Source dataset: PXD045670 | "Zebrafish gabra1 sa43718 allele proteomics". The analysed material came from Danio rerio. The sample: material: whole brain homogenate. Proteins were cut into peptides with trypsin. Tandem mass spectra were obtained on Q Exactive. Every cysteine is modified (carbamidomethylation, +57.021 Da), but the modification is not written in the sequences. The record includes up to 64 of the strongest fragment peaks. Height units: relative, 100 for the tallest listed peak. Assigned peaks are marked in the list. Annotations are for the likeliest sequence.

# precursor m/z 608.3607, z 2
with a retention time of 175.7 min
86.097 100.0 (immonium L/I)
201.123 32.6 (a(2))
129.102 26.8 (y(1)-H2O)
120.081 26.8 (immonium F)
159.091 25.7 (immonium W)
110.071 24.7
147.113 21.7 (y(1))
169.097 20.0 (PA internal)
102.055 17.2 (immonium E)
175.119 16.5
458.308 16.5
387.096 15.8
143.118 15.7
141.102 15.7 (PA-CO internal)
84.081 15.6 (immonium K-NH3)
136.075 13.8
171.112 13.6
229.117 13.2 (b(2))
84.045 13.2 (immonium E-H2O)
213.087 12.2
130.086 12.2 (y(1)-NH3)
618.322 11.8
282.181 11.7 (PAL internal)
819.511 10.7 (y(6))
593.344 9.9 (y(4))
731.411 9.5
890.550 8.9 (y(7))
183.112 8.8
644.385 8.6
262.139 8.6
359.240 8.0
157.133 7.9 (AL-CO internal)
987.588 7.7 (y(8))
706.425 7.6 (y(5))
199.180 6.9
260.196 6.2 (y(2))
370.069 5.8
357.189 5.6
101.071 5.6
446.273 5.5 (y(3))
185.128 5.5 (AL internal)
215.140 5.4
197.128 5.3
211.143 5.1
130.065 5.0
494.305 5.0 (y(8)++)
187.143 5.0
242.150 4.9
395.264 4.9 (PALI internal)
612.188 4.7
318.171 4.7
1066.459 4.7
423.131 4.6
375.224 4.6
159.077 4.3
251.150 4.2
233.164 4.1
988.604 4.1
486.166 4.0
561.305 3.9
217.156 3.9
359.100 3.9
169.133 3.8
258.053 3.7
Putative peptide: VEPALIFWLK
Estimated probability: 0.99
Runners-up: -
Chemical formula: C62H94N12O13 | Monoisotopic mass: 1214.7063 Da | Precursor error: +0.4 ppm | Intensity explained: 59% | Cleavages seen: 8 of 9 | Organism: Danio rerio | Observed mass: 1214.707 Da | Stretches of unproven order: V1-E2